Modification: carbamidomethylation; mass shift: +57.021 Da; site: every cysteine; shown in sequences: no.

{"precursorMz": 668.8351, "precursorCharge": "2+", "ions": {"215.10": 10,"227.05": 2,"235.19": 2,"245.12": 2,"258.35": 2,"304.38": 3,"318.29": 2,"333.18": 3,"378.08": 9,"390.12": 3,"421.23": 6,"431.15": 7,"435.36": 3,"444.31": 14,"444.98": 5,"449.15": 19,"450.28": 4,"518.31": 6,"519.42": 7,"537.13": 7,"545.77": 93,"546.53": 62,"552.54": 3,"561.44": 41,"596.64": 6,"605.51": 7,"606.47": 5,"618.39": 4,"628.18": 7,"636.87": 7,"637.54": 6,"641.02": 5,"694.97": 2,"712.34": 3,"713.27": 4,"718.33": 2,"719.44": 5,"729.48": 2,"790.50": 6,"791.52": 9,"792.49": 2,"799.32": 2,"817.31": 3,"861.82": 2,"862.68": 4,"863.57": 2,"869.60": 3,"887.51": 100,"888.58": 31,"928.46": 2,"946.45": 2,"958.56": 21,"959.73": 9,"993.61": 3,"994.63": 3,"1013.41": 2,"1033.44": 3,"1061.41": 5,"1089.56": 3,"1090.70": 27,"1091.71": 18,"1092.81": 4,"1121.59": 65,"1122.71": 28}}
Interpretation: TIYAPATVEDQK selected as M+1
Estimated probability: 0.90
Other candidates: none in contention
Mods: none
Molecular formula: C59H94N14O21
Intensity explained: 55%
Bond coverage: 9 of 11
Protein: Cyclic-di-AMP phosphodiesterase PgpH (pgpH, P46344)
Location: 60-71
Residues the ladder does not order: T1-I2, Q11-K12
Peak identities:
m/z 390.12: y3 +DQK
m/z 519.42: y4 +E
m/z 618.39: y5 +V
m/z 719.44: y6 +T
m/z 790.50: y7 +A
m/z 887.51: y8 +P
m/z 444.31: y8^2+
m/z 958.56: y9 +A
m/z 1121.59: y10 +Y
m/z 561.44: y10^2+
m/z 215.10: b2 +TI
m/z 378.08: b3 +Y
m/z 449.15: b4 +A
m/z 817.31: b8
m/z 946.45: b9 +E
m/z 1061.41: b10 +D
m/z 869.60: y8-18
m/z 431.15: b4-18
m/z 421.23: a4
m/z 518.31: a5
m/z 450.28: b4 isotope
m/z 888.58: y8 isotope
m/z 959.73: y9 isotope
m/z 1122.71: y10 isotope

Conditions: Biological source: Bacillus subtilis subsp. subtilis str. 168. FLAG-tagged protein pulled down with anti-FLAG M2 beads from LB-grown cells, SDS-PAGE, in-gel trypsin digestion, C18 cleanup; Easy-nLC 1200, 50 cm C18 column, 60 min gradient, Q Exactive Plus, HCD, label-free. Experimental condition: strain: 168; material: cells; medium: LB; extract: anti-FLAG affinity pull-down, in-gel tryptic digest. Digestion of the proteins employed trypsin. For these measurements the instrument was Q Exactive Plus. Fragment masses are of low resolution, good to about 0.5 m/z.